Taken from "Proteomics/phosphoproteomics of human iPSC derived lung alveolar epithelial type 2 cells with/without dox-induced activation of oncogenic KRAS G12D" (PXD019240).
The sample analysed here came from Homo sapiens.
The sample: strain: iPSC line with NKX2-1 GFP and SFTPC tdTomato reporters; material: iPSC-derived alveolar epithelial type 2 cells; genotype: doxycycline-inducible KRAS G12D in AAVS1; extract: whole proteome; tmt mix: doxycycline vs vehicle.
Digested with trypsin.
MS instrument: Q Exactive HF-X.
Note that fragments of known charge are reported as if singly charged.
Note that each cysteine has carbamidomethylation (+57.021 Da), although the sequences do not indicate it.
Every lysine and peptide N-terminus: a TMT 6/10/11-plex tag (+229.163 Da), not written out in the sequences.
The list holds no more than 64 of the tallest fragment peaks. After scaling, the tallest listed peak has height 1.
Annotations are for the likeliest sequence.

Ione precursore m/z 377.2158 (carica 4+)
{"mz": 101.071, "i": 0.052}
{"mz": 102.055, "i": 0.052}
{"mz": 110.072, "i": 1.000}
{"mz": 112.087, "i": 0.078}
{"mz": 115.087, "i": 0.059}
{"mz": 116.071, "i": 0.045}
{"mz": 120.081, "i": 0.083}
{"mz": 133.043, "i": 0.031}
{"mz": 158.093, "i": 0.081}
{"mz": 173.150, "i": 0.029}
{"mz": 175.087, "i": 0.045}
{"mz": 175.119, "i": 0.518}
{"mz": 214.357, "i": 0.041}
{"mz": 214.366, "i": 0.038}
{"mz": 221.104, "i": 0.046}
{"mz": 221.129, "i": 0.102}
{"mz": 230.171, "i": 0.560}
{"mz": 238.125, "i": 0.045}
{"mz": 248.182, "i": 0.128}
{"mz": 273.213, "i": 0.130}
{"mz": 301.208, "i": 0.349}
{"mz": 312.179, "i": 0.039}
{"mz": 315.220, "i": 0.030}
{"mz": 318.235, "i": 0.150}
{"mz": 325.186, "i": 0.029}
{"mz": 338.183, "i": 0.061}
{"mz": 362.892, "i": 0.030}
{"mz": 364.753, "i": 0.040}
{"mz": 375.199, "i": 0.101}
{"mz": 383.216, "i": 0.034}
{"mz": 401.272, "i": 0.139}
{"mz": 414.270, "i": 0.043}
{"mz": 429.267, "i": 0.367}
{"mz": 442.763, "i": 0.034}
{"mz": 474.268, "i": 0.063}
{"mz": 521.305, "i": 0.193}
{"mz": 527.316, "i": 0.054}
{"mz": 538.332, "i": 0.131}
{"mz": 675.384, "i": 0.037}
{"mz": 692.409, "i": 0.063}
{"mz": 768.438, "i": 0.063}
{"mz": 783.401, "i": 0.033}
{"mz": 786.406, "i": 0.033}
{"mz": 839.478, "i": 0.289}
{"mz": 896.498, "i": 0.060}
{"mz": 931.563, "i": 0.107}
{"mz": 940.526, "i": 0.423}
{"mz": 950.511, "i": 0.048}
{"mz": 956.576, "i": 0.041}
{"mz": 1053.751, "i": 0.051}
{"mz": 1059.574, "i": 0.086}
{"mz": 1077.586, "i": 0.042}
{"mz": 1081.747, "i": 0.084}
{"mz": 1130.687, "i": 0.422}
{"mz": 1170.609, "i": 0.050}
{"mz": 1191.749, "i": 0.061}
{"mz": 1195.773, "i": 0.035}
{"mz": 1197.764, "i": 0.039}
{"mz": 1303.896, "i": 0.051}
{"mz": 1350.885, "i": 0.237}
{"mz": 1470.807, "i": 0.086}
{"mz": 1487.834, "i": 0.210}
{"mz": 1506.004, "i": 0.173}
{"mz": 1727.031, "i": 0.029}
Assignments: 101.071 (Imm-Q), 110.072 (Imm-H), 112.087 (Imm-R-NH3), 120.081 (Imm-F), 133.043 (Imm-C(cam)), 158.093 (y1-NH3), 175.119 (y1), 230.171 (whole tag), 273.213 (a1), 301.208 (b1), 325.186 (b4-H2O²⁺), 401.272 (a2), 429.267 (b2), 538.332 (a3), 675.384 (y3-NH3), 692.409 (y3), 839.478 (y4), 940.526 (y5), 1059.574 (y6-H2O), 1077.586 (y6)
Sequence: AQHTFCKR
Match probability: 99%
PTMs: only the fixed ones
Elemental formula: C60[13C]8H110N18[15N]2O16S
Theoretical neutral mass: 1504.8338 Da
Error: +0.2 ppm
Explained intensity: 57%
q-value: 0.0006
Source protein: Centromere protein V (CENPV, Q7Z7K6)
Species: Homo sapiens
Measured neutral mass: 1504.834 Da
Order not fixed by the main ion series: C6-K7